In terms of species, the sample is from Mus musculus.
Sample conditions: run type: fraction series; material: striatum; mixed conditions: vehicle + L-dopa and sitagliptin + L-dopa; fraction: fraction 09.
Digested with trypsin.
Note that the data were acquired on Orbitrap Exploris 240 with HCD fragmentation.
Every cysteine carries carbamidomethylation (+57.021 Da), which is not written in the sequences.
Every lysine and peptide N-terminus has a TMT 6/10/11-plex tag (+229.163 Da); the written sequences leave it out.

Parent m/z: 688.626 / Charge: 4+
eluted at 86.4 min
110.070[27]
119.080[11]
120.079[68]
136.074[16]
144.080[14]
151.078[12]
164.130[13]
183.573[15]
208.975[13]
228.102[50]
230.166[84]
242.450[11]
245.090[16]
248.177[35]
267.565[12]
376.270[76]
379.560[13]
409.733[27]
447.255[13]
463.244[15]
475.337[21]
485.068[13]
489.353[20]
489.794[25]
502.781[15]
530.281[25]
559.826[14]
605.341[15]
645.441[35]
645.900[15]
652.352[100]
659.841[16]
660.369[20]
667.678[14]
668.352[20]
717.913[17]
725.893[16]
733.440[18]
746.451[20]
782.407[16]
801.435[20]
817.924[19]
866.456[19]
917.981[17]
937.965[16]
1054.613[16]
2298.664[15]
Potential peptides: {"GRVFEVSLADLQNDEVAFRK": "strong"}
Elemental formula: C117[13C]8H201N31[15N]2O36
Monoisotopic mass: 2750.5121 Da
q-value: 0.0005
Observed mass: 2750.475 Da
Ion assignments:
F immonium	120.079
intact tag	230.166
y1	376.270
b5^2+	409.733
y6^2+	489.794
b7^2+	502.781
b10^2+	652.352
y9-17^2+	659.841
y9^2+	668.352
y4-17	733.440
y11^2+	782.407
b5-17	801.435
y12^2+	817.924
y14^2+	917.981